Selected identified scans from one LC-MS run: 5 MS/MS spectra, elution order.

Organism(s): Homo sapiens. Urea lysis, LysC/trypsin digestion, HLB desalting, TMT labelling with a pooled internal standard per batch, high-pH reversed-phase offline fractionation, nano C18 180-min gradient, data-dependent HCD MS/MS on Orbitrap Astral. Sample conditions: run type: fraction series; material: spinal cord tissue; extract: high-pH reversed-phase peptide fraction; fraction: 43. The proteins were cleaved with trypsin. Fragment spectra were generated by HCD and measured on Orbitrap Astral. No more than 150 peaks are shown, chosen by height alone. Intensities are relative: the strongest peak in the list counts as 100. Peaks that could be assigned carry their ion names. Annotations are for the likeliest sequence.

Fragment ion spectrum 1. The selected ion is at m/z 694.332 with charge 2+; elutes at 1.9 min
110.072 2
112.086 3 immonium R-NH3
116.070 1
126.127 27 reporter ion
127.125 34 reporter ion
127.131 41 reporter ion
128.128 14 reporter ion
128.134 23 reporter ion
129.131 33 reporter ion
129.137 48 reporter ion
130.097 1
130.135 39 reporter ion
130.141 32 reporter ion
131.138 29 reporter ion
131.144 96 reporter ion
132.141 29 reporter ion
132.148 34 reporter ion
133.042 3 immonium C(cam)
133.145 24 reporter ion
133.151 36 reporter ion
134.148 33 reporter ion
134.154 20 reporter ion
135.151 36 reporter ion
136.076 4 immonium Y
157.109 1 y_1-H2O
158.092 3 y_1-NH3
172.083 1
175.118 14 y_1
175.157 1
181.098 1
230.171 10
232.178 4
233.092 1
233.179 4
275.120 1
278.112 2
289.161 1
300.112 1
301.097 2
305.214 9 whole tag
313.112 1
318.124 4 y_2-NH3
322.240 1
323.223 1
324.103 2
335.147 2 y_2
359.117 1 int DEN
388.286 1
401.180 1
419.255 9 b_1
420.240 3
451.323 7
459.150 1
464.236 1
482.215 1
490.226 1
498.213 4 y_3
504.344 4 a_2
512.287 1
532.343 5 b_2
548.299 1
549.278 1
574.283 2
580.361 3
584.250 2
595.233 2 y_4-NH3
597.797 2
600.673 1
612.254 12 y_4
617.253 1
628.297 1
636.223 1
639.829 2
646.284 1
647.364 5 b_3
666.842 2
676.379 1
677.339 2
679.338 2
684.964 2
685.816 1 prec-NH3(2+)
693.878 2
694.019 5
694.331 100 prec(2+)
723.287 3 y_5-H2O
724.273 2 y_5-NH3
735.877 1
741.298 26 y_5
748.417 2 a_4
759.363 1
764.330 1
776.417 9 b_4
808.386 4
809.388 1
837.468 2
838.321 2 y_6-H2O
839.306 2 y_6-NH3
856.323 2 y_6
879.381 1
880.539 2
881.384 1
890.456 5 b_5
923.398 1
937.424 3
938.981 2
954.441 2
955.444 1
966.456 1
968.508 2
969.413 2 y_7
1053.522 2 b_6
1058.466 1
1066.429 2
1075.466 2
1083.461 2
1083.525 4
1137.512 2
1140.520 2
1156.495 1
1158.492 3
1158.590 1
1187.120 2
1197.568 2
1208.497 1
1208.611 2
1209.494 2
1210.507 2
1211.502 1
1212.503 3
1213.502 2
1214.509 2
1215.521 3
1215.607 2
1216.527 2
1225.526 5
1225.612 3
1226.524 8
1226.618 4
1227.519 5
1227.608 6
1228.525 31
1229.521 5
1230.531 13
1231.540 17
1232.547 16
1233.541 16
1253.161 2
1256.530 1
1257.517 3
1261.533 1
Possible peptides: {"[+304.2071]-NLDENYC[+57.0215]R": "confident"}
Organism: Homo sapiens

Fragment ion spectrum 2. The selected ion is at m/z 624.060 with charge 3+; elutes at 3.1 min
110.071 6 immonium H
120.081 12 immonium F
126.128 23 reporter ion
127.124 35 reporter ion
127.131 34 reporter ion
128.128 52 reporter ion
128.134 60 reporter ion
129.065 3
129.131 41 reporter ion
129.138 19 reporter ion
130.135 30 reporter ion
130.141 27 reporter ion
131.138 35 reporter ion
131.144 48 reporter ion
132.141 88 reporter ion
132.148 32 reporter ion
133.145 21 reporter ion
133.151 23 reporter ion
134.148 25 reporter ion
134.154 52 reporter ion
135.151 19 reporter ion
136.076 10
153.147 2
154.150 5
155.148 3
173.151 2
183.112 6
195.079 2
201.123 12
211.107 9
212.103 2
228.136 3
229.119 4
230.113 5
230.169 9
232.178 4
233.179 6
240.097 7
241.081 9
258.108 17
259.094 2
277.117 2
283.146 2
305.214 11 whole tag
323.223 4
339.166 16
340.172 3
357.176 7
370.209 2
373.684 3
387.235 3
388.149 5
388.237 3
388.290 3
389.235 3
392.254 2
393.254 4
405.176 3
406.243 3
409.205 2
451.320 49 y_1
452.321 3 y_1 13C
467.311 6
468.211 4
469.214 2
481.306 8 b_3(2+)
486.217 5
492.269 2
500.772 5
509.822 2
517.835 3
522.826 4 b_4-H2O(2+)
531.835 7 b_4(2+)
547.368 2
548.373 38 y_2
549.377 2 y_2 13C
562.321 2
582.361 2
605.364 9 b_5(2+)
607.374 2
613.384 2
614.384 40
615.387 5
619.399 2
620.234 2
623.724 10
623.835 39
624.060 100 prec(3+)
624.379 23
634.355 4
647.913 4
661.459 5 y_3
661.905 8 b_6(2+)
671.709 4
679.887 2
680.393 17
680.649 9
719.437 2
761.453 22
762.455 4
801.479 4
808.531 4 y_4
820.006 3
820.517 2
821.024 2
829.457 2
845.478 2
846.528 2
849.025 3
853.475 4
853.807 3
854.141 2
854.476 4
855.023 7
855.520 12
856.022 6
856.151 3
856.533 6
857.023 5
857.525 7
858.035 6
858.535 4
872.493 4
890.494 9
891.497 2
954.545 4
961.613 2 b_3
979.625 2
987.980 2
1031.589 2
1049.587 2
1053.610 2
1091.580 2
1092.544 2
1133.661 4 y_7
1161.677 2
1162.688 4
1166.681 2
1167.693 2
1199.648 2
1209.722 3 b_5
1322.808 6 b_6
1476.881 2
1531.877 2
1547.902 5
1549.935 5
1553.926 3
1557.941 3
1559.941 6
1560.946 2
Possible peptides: {"[+304.2071]-K[+304.2071]SHTFLPK[+304.2071]": "confident"}
Organism: Homo sapiens

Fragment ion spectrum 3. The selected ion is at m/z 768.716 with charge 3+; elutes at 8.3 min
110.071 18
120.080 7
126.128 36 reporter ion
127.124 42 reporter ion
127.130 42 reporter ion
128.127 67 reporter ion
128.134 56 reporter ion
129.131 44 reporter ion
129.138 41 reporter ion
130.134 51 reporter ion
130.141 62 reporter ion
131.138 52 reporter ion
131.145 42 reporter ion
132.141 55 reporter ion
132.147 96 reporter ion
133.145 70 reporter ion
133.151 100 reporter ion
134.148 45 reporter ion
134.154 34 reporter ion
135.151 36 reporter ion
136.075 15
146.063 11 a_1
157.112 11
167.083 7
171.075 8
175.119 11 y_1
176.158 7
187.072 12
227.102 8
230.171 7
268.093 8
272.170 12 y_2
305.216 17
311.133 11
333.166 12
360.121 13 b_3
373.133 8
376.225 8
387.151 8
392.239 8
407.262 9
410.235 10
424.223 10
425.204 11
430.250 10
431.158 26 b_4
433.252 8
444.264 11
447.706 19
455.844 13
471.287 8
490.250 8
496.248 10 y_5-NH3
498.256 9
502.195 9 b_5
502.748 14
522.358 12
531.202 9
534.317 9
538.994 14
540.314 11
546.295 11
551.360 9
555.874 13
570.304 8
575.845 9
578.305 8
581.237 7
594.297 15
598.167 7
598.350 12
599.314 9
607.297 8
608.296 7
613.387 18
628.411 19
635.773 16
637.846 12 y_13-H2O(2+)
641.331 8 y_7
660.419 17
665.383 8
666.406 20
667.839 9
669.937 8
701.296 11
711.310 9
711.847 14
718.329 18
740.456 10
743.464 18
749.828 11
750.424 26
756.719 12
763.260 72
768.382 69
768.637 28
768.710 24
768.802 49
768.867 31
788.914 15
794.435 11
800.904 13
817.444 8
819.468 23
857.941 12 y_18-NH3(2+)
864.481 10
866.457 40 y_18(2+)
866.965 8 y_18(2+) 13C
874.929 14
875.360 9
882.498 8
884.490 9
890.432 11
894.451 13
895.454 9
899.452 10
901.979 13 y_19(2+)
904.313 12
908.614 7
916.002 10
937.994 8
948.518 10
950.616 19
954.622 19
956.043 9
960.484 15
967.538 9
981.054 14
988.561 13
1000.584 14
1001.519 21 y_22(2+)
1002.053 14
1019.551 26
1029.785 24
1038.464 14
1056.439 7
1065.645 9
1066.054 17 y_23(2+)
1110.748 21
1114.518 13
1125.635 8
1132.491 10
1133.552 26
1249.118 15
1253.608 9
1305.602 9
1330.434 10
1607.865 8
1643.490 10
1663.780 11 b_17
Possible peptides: {"[+42.0106]-MEGAAAPVAGDRPDLGLGAPGSPR": "probable"}
Organism: Homo sapiens

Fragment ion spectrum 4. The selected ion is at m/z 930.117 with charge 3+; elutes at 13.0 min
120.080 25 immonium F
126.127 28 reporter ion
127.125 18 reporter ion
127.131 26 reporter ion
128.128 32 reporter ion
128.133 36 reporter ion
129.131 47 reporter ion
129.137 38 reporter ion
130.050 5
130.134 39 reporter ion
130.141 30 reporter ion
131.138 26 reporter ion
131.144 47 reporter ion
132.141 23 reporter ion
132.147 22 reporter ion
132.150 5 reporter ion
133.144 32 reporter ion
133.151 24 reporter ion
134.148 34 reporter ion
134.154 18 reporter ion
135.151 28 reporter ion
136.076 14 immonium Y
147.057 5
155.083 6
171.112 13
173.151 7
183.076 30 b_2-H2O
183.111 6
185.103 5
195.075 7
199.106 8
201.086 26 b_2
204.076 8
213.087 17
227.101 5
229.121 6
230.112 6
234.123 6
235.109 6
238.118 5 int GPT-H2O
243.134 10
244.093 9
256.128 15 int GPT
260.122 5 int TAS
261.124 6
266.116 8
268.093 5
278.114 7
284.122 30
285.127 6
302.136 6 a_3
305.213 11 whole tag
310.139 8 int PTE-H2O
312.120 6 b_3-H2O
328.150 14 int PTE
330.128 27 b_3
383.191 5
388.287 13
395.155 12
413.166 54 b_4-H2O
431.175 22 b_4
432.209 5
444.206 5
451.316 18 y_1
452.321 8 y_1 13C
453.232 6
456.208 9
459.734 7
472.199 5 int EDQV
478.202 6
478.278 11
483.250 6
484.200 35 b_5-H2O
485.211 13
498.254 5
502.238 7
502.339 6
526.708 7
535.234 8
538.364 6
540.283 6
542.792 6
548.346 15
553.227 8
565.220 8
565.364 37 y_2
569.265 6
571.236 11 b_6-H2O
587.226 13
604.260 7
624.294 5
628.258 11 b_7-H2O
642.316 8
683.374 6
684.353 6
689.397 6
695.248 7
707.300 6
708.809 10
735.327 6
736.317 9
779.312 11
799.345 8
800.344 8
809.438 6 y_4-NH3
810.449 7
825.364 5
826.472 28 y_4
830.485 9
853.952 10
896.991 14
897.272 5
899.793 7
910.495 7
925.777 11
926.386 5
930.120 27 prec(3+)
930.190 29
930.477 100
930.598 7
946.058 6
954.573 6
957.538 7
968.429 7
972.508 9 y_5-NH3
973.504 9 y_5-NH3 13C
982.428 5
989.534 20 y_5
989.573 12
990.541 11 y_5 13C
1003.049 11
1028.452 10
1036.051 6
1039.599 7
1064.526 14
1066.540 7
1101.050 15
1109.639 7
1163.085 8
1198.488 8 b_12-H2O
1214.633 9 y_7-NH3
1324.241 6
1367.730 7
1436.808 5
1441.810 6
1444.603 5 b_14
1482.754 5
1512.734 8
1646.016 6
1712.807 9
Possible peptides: {"[+42.0106]-SAETASGPTEDQVEILEYNFNK[+304.2071]": "probable"}
Organism: Homo sapiens

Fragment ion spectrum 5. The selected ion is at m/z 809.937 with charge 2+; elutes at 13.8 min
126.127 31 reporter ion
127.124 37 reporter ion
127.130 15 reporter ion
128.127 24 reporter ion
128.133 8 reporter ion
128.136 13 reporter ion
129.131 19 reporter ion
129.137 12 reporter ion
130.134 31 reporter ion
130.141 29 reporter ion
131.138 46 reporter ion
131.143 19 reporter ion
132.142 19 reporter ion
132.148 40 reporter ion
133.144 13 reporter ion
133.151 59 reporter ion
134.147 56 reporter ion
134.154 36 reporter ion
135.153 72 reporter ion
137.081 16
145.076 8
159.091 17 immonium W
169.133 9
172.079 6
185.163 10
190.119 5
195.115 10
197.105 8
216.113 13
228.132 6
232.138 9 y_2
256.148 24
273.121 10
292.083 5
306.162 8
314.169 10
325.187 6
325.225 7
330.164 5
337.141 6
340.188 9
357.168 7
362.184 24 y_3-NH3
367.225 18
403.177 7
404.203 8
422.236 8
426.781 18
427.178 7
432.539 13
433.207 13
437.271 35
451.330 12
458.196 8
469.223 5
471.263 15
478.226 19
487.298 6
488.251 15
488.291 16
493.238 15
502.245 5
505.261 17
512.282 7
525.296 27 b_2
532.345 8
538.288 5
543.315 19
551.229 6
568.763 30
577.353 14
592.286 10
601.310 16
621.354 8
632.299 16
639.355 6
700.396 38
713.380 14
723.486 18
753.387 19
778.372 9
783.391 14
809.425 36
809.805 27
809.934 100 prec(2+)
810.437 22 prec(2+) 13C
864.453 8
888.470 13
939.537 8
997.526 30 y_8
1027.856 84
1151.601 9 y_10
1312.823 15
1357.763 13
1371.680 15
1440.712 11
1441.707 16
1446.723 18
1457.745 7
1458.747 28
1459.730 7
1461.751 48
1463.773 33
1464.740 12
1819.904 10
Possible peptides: {"[+304.2071]-YGPVVSFWFGR": "probable"}
Organism: Homo sapiens